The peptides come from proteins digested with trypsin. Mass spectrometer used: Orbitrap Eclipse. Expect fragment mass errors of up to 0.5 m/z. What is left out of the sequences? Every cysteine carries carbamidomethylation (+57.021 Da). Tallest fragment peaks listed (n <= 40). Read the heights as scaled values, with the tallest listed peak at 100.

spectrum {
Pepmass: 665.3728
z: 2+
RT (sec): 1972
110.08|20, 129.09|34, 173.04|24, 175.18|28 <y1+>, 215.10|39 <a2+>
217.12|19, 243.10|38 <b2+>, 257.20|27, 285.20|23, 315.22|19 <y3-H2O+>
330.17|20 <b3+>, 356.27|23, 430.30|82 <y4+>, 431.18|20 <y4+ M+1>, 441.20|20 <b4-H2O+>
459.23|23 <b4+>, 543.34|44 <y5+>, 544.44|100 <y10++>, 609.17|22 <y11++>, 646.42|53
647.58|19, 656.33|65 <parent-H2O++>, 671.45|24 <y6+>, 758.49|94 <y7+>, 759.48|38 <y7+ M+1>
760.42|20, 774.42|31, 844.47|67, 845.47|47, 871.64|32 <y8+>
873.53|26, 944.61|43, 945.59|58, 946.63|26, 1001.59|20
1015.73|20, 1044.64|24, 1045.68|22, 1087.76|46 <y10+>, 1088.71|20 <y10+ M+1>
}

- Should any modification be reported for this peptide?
  No modification to report.

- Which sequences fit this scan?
  IESELSKIPSAR
Confidence: confident